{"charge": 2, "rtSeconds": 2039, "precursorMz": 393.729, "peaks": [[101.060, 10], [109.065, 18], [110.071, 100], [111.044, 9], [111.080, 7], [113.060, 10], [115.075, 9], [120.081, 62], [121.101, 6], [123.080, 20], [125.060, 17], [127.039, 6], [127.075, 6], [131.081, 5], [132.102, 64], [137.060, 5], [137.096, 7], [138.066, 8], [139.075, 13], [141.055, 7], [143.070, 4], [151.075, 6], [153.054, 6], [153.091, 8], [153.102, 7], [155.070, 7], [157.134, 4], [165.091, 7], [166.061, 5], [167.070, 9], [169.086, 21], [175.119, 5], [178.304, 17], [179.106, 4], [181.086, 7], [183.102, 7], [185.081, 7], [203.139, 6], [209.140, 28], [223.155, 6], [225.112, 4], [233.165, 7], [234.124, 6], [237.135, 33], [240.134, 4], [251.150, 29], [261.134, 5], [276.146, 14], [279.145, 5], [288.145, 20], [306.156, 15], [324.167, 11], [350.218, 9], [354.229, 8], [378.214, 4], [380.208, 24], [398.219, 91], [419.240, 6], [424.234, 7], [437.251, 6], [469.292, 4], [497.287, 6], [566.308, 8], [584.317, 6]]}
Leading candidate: FLHVSAL (prob. 0.85)
Formula: C38H59N9O9 | Matched intensity: 58% | Backbone bonds with an ion: 4 of 6 | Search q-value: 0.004 | Protein match: NADH dehydrogenase [ubiquinone] 1 alpha subcomplex subunit 9, mitochondrial (O3P69_008447, A0AAW0SLR9) | Termini: one end was not made by the enzyme | Residues the ladder does not order: F1-H3
Marked peaks: H immonium at 110.071 | F immonium at 120.081 | y1 at 132.102 | y2 at 203.139 | internal HV-CO at 209.140 | internal LH-CO at 223.155 | a2 at 233.165 | internal HV at 237.135 | internal LH at 251.150 | internal HVS-H2O at 306.156 | internal HVS at 324.167 | internal LHV at 350.218 | b3-H2O at 380.208 | b3 at 398.219 | internal LHVS at 437.251 | a4 at 469.292 | b4 at 497.287 | b5-H2O at 566.308 | b5 at 584.317

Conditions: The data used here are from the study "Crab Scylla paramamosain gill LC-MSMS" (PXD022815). The sample comes from Scylla paramamosain. Peptides were produced with trypsin as the protease. Which instrument and fragmentation? Orbitrap Fusion Lumos and HCD.